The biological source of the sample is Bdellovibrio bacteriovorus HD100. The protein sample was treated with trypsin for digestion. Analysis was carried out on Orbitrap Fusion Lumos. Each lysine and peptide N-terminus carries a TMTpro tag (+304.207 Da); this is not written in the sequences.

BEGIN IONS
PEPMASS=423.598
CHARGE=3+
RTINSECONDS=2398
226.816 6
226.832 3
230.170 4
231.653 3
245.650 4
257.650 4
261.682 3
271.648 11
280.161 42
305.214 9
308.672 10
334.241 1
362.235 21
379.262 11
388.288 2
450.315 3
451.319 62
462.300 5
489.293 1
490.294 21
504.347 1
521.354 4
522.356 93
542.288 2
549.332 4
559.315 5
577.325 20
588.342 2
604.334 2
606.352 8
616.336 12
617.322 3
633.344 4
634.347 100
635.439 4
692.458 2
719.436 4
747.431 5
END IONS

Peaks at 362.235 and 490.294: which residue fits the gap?
The difference is 128.059, which corresponds to glutamine (Q), residue mass 128.059.

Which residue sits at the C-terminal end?
Lysine (K).

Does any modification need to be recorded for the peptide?
No.

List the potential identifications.
GQSGIAK
How sure: 99%
Could also be: nothing close

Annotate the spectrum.
261.682 (y2^2+); 305.214 (cleaved tag); 334.241 (a1); 362.235 (b1); 451.319 (y1); 462.300 (a2); 490.294 (b2); 504.347 (y2-H2O); 522.356 (y2); 549.332 (a3); 559.315 (b3-H2O); 577.325 (b3); 606.352 (a4); 616.336 (b4-H2O); 617.322 (b4-NH3); 634.347 (b4); 635.439 (y3); 692.458 (y4); 719.436 (a5); 747.431 (b5)

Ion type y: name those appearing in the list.
y1, y2, y3 and y4.

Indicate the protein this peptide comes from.
3-oxoacyl-[acyl-carrier-protein] synthase 2 (fabF, Q6MLJ9), residues 40 to 46.

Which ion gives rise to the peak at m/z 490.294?
The peak at m/z 490.294 is b2: the first 2 residues (GQ), charge 1+.